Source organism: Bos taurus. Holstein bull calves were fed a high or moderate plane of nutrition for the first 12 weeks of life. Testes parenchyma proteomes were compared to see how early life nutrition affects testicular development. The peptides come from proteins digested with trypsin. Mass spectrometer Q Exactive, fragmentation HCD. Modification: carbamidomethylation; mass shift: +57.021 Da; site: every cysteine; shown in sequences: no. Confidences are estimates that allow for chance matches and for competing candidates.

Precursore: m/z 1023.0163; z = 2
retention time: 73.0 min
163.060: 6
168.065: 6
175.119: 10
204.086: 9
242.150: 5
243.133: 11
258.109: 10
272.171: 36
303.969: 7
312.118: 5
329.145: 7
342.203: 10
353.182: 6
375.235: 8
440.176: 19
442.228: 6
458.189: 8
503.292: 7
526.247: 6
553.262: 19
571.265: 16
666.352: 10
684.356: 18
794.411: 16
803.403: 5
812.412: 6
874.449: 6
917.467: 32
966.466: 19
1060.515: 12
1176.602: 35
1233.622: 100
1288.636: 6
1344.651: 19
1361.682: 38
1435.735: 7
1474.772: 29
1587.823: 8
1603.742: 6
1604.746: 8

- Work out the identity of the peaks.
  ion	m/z
y1 +R	175.12
y3 +TV	375.24
y4 +Q	503.29
y5 +Y	666.35
y6 +Q	794.41
y8 +GD	966.47
y10 +PL	1176.60
y11 +G	1233.62
y12 +Q	1361.68
y13 +L	1474.77
y14 +L	1587.82
b4	458.19
b5 +L	571.27
b6 +L	684.36
b7 +Q	812.41
y12-NH3	1344.65
b3-H2O	312.12
b4-H2O	440.18
b5-H2O	553.26
int(QL)	242.15
int(EQ)	258.11
int(AEQ)	329.15
int(AEQL)	442.23

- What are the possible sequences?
  EAEQLLQGPLGDQYQTVR (0.99)
Further peaks fit a co-eluting peptide: ELVVSNNDIGEAGVQALCR [z=2] - b2 243.13, b3 342.20, y10 1060.52, y12 1288.64, y15 1603.74